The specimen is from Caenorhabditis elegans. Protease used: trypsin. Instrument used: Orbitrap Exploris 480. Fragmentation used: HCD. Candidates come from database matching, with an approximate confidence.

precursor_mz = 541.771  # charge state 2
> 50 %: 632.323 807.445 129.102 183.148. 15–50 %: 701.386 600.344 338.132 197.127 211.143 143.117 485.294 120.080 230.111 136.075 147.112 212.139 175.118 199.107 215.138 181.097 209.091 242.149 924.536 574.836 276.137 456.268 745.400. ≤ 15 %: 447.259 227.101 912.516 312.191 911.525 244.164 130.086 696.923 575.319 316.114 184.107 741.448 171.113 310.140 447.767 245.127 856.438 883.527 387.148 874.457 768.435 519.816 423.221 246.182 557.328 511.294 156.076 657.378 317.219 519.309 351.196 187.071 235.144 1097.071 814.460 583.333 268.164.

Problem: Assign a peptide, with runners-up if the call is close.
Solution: (pyro)-QPEIGEEAVK
P(correct): 99%
Other candidates: none found

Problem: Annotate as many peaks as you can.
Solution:
m/z 129.102: y1-H2O+
m/z 130.086: y1-NH3+
m/z 147.112: y1+
m/z 181.097: a2+
m/z 209.091: b2+
m/z 246.182: y2+
m/z 310.140: a3+
m/z 316.114: internal GEE
m/z 317.219: y3+
m/z 338.132: b3+
m/z 387.148: internal GEEA
m/z 632.323: y6+
m/z 745.400: y7+
m/z 856.438: y8-H2O+
m/z 874.457: y8+